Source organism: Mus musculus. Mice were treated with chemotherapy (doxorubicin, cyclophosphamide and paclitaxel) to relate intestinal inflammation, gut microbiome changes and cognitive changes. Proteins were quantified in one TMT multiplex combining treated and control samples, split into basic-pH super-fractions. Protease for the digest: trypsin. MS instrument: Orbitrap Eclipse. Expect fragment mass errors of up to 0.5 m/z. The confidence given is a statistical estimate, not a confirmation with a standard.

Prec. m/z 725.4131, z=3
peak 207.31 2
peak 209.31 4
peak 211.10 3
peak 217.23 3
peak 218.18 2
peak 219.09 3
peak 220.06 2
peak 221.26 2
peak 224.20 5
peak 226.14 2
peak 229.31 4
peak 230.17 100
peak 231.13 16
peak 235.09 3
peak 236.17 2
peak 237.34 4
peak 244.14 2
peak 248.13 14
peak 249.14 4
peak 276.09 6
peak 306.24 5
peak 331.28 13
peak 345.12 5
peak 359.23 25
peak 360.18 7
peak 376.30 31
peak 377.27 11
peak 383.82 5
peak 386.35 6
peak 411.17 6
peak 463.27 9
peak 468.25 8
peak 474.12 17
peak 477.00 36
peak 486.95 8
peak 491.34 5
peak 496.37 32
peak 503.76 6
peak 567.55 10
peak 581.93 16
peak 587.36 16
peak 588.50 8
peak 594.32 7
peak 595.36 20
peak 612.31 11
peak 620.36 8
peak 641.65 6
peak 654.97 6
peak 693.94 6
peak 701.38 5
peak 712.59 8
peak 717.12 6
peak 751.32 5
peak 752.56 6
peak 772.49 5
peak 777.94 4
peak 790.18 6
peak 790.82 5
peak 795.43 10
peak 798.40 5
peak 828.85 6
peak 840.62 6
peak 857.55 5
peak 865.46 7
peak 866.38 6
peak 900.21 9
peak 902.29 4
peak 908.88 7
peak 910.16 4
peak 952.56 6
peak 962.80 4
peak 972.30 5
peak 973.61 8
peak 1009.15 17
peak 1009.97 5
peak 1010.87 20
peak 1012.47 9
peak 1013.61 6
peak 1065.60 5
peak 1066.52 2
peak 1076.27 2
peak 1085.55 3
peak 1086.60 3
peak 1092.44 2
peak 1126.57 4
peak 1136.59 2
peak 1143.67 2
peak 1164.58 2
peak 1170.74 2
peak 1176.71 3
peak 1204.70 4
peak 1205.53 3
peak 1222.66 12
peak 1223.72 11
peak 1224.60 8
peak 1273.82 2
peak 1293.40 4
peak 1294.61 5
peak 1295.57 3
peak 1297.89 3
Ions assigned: a1 = 331.28, b1 = 359.23, b1 iso1 = 360.18, y1 = 376.30, y1 iso1 = 377.27, a2 = 468.25, b4^2 = 477.00, y2 = 491.34, b2 = 496.37, b6^2 = 581.93, b3 = 595.36, y8^2 = 612.31, y3 = 620.36, b8^2 = 712.59, y4 = 751.32, b9^2 = 777.94, y5 = 865.46, b11^2 = 900.21, b4 = 952.56, y6 = 1012.47, y6 iso1 = 1013.61, y8 = 1222.66, y8 iso1 = 1223.72
Best candidate: (+229.16)-EHVK(+229.16)PLFNMEDK(+229.16)
How sure: 99%
Mods: a TMT 6/10/11-plex tag on the N-terminus, a TMT 6/10/11-plex tag on K4 and a TMT 6/10/11-plex tag on K12
Chemical formula: C90[13C]12H163N20[15N]3O26S
Calculated monoisotopic mass: 2173.2174 Da
Mass error: +0.0 ppm
From protein: Bleomycin hydrolase (Blmh, Q8R016)
Location: 256-267
Measured neutral mass: 2173.217 Da
Order taken from the database: P5-L6